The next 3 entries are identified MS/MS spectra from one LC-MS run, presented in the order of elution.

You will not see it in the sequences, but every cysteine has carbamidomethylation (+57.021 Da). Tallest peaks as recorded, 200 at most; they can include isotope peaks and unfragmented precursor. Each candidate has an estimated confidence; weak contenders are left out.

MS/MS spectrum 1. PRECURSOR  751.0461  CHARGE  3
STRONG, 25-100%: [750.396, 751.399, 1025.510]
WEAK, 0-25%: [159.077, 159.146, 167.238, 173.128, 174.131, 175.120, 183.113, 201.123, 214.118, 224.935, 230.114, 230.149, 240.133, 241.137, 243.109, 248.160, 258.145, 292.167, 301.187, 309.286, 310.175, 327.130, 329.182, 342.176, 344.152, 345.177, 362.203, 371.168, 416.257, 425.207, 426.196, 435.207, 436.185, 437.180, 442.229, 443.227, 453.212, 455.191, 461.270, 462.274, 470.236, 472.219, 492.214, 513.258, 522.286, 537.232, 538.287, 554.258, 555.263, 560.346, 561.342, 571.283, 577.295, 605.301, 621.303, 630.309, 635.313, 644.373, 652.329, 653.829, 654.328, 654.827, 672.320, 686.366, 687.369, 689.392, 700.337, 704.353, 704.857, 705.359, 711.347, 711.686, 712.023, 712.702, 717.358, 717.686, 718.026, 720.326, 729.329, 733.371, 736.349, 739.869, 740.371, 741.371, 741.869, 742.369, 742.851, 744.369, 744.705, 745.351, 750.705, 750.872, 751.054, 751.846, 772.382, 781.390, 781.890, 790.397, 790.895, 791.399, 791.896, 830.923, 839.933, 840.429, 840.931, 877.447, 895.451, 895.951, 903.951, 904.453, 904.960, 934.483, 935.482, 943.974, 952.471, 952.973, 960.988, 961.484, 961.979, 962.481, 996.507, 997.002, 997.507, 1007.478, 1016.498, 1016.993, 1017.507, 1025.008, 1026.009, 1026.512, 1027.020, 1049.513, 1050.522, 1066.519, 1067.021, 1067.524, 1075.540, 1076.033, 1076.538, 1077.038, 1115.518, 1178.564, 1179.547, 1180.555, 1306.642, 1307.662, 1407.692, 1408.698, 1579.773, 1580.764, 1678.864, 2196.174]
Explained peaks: 159.077 -> int. TG; 173.128 -> a2; 174.131 -> a2 isotope; 183.113 -> b2-H2O; 201.123 -> b2; 214.118 -> int. VN; 230.114 -> int. TGA; 230.149 -> a3; 240.133 -> b3-H2O; 241.137 -> b3-H2O isotope; 243.109 -> int. NQ; 248.160 -> y2; 258.145 -> b3; 301.187 -> a4; 329.182 -> b4; 342.176 -> int. NQV; 345.177 -> y3-NH3; 362.203 -> y3; 371.168 -> int. GANQ; 425.207 -> b5-H2O; 426.196 -> b5-NH3; 442.229 -> int. EVVN; 443.227 -> int. NQVT; 461.270 -> y4; 462.274 -> y4 isotope; 554.258 -> b6-NH3; 555.263 -> b6-NH3 isotope; 560.346 -> y5; 571.283 -> b6; 652.329 -> b7-H2O; 653.829 -> y12^2; 654.328 -> y12^2 isotope; 654.827 -> y12^2 2nd isotope; 689.392 -> y6; 704.353 -> y13^2; 704.857 -> y13^2 isotope; 705.359 -> y13^2 2nd isotope; 717.358 -> y21^3; 739.869 -> y14^2; 740.371 -> y14^2 isotope; 744.369 -> p-H2O^3; 744.705 -> p-H2O^3 isotope; 781.390 -> y15-H2O^2; 781.890 -> y15-NH3^2; 790.397 -> y15^2; 790.895 -> y15^2 isotope; 791.399 -> y15^2 2nd isotope; 791.896 -> y15^2 3rd isotope; 830.923 -> y16-H2O^2; 839.933 -> y16^2; 840.429 -> y16^2 isotope; 840.931 -> y16^2 2nd isotope; 877.447 -> y8; 895.451 -> y17-NH3^2; 895.951 -> y17-NH3^2 isotope; 903.951 -> y17^2; 904.453 -> y17^2 isotope; 904.960 -> y17^2 2nd isotope; 934.483 -> y9; 935.482 -> y9 isotope; 952.471 -> y18-NH3^2; 952.973 -> y18-NH3^2 isotope; 960.988 -> y18^2; 961.484 -> y18^2 isotope; 961.979 -> y18^2 2nd isotope; 962.481 -> y18^2 3rd isotope; 996.507 -> y19^2; 997.002 -> y19^2 isotope; 997.507 -> y19^2 2nd isotope; 1016.498 -> y20-NH3^2; 1016.993 -> y20-NH3^2 isotope; 1025.008 -> y20^2; 1025.510 -> y20^2 isotope; 1026.009 -> y20^2 2nd isotope; 1026.512 -> y20^2 3rd isotope; 1049.513 -> y10; 1050.522 -> y10 isotope; 1066.519 -> y21-H2O^2; 1067.021 -> y21-H2O^2 isotope; 1067.524 -> y21-H2O^2 2nd isotope; 1075.540 -> y21^2; 1076.033 -> y21^2 isotope; 1076.538 -> y21^2 2nd isotope; 1077.038 -> y21^2 3rd isotope; 1178.564 -> y11; 1306.642 -> y12; 1407.692 -> y13; 1408.698 -> y13 isotope; 1579.773 -> y15; 1580.764 -> y15 isotope; 1678.864 -> y16
Putative IDs:
1. VTGANQVTATKEDGSTEVVNTK picked at isotope +2 | confident
Intensity explained: 63% | Taxon: Psylliodes chrysocephalus

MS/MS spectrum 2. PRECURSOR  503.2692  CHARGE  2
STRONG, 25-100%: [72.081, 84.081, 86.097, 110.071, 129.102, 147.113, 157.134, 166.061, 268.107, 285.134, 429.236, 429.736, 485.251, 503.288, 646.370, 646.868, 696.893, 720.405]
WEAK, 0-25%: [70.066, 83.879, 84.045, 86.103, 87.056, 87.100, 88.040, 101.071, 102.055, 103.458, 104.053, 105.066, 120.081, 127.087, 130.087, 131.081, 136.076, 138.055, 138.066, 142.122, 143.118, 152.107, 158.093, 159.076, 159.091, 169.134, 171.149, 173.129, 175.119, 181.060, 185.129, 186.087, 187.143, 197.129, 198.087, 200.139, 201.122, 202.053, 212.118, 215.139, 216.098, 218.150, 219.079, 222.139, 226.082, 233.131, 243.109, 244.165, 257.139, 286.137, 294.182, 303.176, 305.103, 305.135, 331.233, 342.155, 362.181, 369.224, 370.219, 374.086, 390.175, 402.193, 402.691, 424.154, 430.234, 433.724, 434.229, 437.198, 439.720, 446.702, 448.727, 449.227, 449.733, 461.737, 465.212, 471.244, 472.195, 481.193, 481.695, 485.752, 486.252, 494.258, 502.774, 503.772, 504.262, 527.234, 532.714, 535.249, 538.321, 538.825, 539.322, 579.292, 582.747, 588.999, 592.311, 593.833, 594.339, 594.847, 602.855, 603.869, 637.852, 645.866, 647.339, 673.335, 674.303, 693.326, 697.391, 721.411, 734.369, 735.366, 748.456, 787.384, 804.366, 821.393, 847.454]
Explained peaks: 84.081 -> K-NH3 immonium; 86.097 -> L/I immonium; 87.100 -> L/I immonium isotope; 110.071 -> H immonium; 120.081 -> F immonium; 129.102 -> y1-H2O; 130.087 -> y1-NH3; 147.113 -> y1; 186.087 -> int. GGA; 200.139 -> y2-H2O; 201.122 -> y2-NH3; 218.150 -> y2; 243.109 -> int. GGGA; 257.139 -> a2; 285.134 -> b2; 286.137 -> b2 isotope; 331.233 -> y3; 342.155 -> b3; 429.236 -> y9^2; 429.736 -> y9^2 isotope; 430.234 -> y9^2 2nd isotope; 494.258 -> p-NH3^2; 527.234 -> b6; 674.303 -> b7; 720.405 -> y8; 721.411 -> y8 isotope; 787.384 -> b8
Putative IDs:
1. FHGGGAFLAK picked at isotope +1 | confident
Intensity explained: 39% | Taxon: Psylliodes chrysocephalus

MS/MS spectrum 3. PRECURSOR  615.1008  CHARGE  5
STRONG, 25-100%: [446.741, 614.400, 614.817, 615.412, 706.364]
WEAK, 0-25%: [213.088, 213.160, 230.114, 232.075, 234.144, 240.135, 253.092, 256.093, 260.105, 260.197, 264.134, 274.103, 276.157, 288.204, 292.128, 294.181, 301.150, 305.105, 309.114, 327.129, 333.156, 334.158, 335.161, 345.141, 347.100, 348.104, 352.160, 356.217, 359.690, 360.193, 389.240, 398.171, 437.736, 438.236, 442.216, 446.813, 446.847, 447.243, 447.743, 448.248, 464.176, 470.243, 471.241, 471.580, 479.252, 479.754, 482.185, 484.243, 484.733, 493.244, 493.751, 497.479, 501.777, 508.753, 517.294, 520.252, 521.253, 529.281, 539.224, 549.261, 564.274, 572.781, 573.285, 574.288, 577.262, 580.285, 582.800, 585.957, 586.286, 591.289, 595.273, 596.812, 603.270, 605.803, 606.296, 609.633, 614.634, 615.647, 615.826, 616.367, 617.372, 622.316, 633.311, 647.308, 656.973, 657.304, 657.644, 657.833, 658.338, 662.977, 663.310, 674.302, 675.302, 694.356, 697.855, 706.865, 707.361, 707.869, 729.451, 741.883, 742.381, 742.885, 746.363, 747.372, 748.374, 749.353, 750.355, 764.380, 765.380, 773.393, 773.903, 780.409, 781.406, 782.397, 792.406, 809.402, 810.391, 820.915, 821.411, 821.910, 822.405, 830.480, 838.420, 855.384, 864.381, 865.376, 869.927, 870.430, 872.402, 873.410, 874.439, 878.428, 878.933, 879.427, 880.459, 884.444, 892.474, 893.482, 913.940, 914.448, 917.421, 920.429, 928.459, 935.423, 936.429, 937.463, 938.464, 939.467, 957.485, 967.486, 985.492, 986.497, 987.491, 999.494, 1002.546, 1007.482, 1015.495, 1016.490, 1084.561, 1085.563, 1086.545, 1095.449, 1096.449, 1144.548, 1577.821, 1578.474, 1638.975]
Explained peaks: 213.088 -> int. DP; 213.160 -> int. LV; 230.114 -> int. GTA; 232.075 -> int. CA; 240.135 -> int. APA; 253.092 -> int. HD; 256.093 -> int. DGT-H2O; 260.105 -> int. VC; 274.103 -> int. DGT; 345.141 -> int. ADGT; 347.100 -> int. CAD; 348.104 -> int. CAD isotope; 352.160 -> int. VHD; 437.736 -> y8-H2O^2; 438.236 -> y8-H2O^2 isotope; 446.741 -> y8^2; 447.243 -> y8^2 isotope; 447.743 -> y8^2 2nd isotope; 448.248 -> y8^2 3rd isotope; 471.241 -> y13^3; 471.580 -> y13^3 isotope; 484.243 -> b10-H2O^2; 493.244 -> b10^2; 520.252 -> int. PAVHD; 521.253 -> int. PAVHD isotope; 564.274 -> y10-NH3^2; 572.781 -> y10^2; 573.285 -> y10^2 isotope; 585.957 -> y17^3; 586.286 -> y17^3 isotope; 603.270 -> b6; 609.633 -> y18^3; 622.316 -> y11^2; 657.833 -> y12^2; 658.338 -> y12^2 isotope; 662.977 -> y19^3; 663.310 -> y19^3 isotope; 674.302 -> b7; 675.302 -> b7 isotope; 697.855 -> y13-NH3^2; 706.364 -> y13^2; 706.865 -> y13^2 isotope; 707.361 -> y13^2 2nd isotope; 707.869 -> y13^2 3rd isotope; 741.883 -> y14^2; 742.381 -> y14^2 isotope; 742.885 -> y14^2 2nd isotope; 792.406 -> y15^2; 820.915 -> y16^2; 821.411 -> y16^2 isotope; 821.910 -> y16^2 2nd isotope; 822.405 -> y16^2 3rd isotope; 869.927 -> y17-NH3^2; 870.430 -> y17-NH3^2 isotope; 872.402 -> b9; 873.410 -> b9 isotope; 878.428 -> y17^2; 878.933 -> y17^2 isotope; 879.427 -> y17^2 2nd isotope; 892.474 -> y8; 893.482 -> y8 isotope; 913.940 -> y18^2; 914.448 -> y18^2 isotope; 967.486 -> b10-H2O; 985.492 -> b10; 986.497 -> b10 isotope; 1007.482 -> y9; 1084.561 -> b11; 1085.563 -> b11 isotope; 1144.548 -> y10
Putative IDs:
1. GFGFGHAPTLVCADGTAPAVHDPRPNSGHK picked at isotope +1 | fairly confident
Intensity explained: 48% | Taxon: Psylliodes chrysocephalus

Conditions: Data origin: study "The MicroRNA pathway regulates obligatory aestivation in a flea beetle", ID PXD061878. organism=Psylliodes chrysocephalus. Recorded for this sample: material: whole body, adult females (pool of 4). Enzymatic digestion was performed using trypsin. Fragmentation: HCD; instrument: Q Exactive.